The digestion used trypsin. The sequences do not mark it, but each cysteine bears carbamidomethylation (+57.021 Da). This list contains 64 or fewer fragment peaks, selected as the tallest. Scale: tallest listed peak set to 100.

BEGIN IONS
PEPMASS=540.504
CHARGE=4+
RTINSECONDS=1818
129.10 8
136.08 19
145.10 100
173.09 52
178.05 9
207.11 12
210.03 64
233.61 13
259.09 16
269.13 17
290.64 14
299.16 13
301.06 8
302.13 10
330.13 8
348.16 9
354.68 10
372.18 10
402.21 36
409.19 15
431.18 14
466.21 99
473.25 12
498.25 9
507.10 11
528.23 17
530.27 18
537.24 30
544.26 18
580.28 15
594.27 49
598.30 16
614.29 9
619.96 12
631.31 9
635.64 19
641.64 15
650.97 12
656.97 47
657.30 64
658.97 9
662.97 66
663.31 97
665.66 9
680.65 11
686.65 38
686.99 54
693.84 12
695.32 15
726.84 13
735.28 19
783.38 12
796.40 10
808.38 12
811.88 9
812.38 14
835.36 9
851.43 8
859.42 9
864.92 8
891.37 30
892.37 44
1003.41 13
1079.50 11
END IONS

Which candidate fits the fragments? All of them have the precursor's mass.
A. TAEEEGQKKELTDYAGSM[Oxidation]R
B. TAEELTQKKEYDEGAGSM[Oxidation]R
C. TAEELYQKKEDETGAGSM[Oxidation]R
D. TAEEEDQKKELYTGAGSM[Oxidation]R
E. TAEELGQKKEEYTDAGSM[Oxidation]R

The answer is C. Matched fragment ions of the b and y series: 13 for A, 17 for B, 20 for C, 17 for D and 15 for E.

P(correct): 0.99
Ions assigned: 409.19 is y3; 466.21 is y4; 233.61 is y4²⁺; 537.24 is y5; 269.13 is y5²⁺; 594.27 is y6; 695.32 is y7; 348.16 is y7²⁺; 726.84 is y13²⁺; 808.38 is y14²⁺; 864.92 is y15²⁺; 619.96 is y16³⁺; 662.97 is y17³⁺; 686.65 is y18³⁺; 173.09 is b2; 302.13 is b3; 431.18 is b4; 544.26 is b5; 783.38 is b13²⁺; 811.88 is b14²⁺; 402.21 is y4-CH4SO; 473.25 is y5-CH4SO; 530.27 is y6-CH4SO; 631.31 is y7-CH4SO; 145.10 is a2; 259.09 is internal EE; 330.13 is internal AEE; 372.18 is internal EEL; 136.08 is immonium Y; 663.31 is y17³⁺ M+1; 686.99 is y18³⁺ M+1; 812.38 is b14²⁺ M+1